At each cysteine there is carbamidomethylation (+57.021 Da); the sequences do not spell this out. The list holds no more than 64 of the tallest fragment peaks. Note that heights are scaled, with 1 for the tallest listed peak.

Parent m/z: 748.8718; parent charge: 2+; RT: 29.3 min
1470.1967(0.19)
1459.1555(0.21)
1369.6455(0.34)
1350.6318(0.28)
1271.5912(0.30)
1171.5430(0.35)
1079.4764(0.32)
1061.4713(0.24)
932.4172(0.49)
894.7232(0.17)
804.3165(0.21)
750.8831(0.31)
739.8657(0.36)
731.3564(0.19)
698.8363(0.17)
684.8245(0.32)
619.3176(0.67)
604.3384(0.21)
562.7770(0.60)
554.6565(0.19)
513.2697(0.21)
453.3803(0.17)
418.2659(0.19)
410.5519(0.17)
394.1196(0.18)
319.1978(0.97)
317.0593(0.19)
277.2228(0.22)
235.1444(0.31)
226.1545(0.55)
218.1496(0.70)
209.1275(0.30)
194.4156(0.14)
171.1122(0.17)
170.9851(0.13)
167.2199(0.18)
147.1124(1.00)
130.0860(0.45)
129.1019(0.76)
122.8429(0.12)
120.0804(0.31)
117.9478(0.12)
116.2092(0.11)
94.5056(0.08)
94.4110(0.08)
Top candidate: KPTGENW[Trp->Kynurenin]DFVTAK
How sure: high
Close rivals: none
Monoisotopic mass: 1495.7307 Da | Mass error: -1.1 ppm | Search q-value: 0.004 | Measured neutral mass: 1495.729 Da
Fragment assignments:
1470.1967(0.19) (?)
1459.1555(0.21) (?)
1369.6455(0.34) (?)
1350.6318(0.28) (b12)
1271.5912(0.30) (y11)
1171.5430(0.35) (?)
1079.4764(0.32) (b9)
1061.4713(0.24) (b9-18)
932.4172(0.49) (b8)
894.7232(0.17) (?)
804.3165(0.21) (?)
750.8831(0.31) (?)
739.8657(0.36) (prec-18^2)
731.3564(0.19) (?)
698.8363(0.17) (?)
684.8245(0.32) (y12^2)
619.3176(0.67) (?)
604.3384(0.21) (?)
562.7770(0.60) (?)
554.6565(0.19) (?)
513.2697(0.21) (b5)
453.3803(0.17) (?)
418.2659(0.19) (y4)
410.5519(0.17) (?)
394.1196(0.18) (?)
319.1978(0.97) (y3)
317.0593(0.19) (?)
277.2228(0.22) (?)
235.1444(0.31) (?)
226.1545(0.55) (b2)
218.1496(0.70) (y2)
209.1275(0.30) (b2-17)
194.4156(0.14) (?)
171.1122(0.17) (?)
170.9851(0.13) (?)
167.2199(0.18) (?)
147.1124(1.00) (y1)
130.0860(0.45) (y1-17)
129.1019(0.76) (y1-18)
122.8429(0.12) (?)
120.0804(0.31) (immonium F)
117.9478(0.12) (?)
116.2092(0.11) (?)
94.5056(0.08) (?)
94.4110(0.08) (?)

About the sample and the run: The sample comes from Prevotella intermedia ATCC 25611 = DSM 20706. Anaerobic culture 24 h; membrane, vesicle and culture fluid fractions; partial TFMS deglycosylation; SDS-PAGE into 12 gel segments, in-gel trypsin digestion; nanoLC-MS/MS on Orbitrap Fusion Lumos with FAIMS (-25/-45 V), HCD and targeted CID. Sample conditions: strain: ATCC 25611; medium: brain-heart infusion and tryptic soy broth with hemin, vitamin K and cysteine; time: 24 h growth. Cleaved with trypsin. Note that the instrument was Orbitrap Fusion Lumos.